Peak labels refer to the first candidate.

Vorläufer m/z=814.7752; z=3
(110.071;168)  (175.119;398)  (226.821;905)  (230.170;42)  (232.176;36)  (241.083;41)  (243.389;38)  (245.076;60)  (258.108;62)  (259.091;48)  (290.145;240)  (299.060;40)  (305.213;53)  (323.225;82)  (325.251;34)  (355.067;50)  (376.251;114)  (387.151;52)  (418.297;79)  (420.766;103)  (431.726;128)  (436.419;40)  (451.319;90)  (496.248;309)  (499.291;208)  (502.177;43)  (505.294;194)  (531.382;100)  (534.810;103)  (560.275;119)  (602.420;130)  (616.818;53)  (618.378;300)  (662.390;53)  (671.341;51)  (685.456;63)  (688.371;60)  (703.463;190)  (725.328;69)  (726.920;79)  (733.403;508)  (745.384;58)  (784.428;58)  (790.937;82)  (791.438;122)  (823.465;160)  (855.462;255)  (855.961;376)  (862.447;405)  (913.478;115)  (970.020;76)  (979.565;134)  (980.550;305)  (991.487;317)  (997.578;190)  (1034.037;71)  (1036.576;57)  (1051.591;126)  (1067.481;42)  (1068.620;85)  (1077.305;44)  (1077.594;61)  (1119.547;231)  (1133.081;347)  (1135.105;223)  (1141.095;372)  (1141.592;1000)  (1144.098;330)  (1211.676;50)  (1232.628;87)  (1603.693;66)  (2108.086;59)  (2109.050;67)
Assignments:
mz,ion
175.119,y1 +R
290.145,y2 +D
688.371,y5 +IRE
997.578,y8 +PVI
499.291,y8++
1068.620,y9 +A
534.810,y9++
662.390,y12++ +LAA
790.937,y14++ +EQ
855.462,y15++ +E
1034.037,y18++ +EID
376.251,b1 +(+304.21)-A
505.294,b2 +E
618.378,b3 +I
733.403,b4 +D
862.447,b5 +E
991.487,b6 +E
1119.547,b7 +Q
1232.628,b8 +L
671.341,y5-NH3
784.428,y6-NH3
979.565,y8-H2O
980.550,y8-NH3
1051.591,y9-NH3
387.151,EEQ internal
502.177,DEEQ internal
305.213,cleaved tag
791.438,y14++ M+1
855.961,y15++ M+1
Candidate sequences:
  (+304.21)-AEIDEEQLAAAPVIIREDR (prob. 0.99)
Calculated mass: 2441.3087 Da; Mass error: -2.0 ppm; Matched intensity: 45%; Bond coverage: 13 of 18; Stretches of unproven order: P12-I14, I15-E17

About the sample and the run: Digest: trypsin. What were the spectra measured on? Orbitrap Fusion Lumos.